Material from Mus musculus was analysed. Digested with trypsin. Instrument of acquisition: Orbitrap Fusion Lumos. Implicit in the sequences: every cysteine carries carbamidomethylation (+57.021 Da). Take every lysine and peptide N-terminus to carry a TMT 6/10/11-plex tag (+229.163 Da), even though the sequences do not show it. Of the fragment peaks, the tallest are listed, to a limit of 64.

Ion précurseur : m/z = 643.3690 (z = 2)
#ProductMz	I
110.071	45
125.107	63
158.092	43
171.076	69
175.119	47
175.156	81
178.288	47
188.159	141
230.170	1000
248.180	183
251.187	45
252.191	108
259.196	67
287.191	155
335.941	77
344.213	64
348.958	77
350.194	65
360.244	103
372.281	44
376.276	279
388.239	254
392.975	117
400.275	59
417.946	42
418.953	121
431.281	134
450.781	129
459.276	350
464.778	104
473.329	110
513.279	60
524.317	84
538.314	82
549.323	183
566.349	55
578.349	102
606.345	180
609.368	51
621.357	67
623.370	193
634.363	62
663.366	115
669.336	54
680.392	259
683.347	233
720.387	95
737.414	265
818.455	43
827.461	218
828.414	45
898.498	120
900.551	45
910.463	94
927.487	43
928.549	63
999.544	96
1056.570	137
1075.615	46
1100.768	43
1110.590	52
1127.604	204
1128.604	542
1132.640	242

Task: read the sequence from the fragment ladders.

Precursor neutral mass is 1284.723 Da (m/z 643.3690, charge state 2+).

y ions read from the C-terminal end; the starting point is water plus a proton (19.018):
y1 376.276: +357.258 = K(+229.16)
y2 566.349: +190.073 = W(+3.99)
y3 623.370: +57.021 = G
y4 680.392: +57.022 = G
y5 827.461: +147.069 = F
y6 898.498: +71.037 = A
y7 999.544: +101.046 = T
Step from the last y ion to MH+: 286.19 = G with the terminal +229.16

b series, reading in from the N-terminus, initial value a proton (1.007):
b1 287.191: +286.184 = G with the terminal +229.16
b2 388.239: +101.048 = T
b3 459.276: +71.037 = A
b4 606.345: +147.069 = F
b5 663.366: +57.021 = G
b6 720.387: +57.021 = G
b7 910.463: +190.076 = W(+3.99)
From the last b ion to the whole peptide (MH+, less water): 357.26 = K(+229.16)

The peptide that matches is GTAFGGW(+3.99)K, with a calculated mass of 1284.723 Da.

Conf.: 90%
Assigned peaks: y1+ +K 376.276, y2+ +W(+3.99) 566.349, y3+ +G 623.370, y4+ +G 680.392, y5+ +F 827.461, y6+ +A 898.498, y7+ +T 999.544, b1+ +G 287.191, b2+ +T 388.239, b3+ +A 459.276, b4+ +F 606.345, b5+ +G 663.366, b6+ +G 720.387, b7+ +W(+3.99) 910.463, y2-NH3+ 549.323, a1+ 259.196, a2+ 360.244, a3+ 431.281, a4+ 578.349, p-H2O++ 634.363, whole tag 230.170